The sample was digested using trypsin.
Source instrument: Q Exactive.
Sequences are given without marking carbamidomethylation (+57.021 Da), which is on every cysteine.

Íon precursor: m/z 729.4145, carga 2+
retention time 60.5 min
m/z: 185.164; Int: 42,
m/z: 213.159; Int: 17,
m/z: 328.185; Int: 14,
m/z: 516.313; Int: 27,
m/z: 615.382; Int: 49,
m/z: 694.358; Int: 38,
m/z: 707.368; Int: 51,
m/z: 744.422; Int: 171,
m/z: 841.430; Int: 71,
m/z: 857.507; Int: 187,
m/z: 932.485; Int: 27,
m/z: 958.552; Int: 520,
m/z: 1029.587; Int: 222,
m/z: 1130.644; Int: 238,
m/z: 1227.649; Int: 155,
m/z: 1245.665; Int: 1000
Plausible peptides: {"LVDTATLEVEVLR": "99%"}
Elemental formula: C64H112N16O22
Monoisotopic mass: 1456.8137 Da
Cleavages seen: 8 of 12
Order taken from the database: L1-V2, E10-R13
Peak annotations: 185.164 = a2, 213.159 = b2, 328.185 = b3, 516.313 = y4, 615.382 = y5, 744.422 = y6, 857.507 = y7, 958.552 = y8, 1029.587 = y9, 1130.644 = y10, 1227.649 = y11-H2O, 1245.665 = y11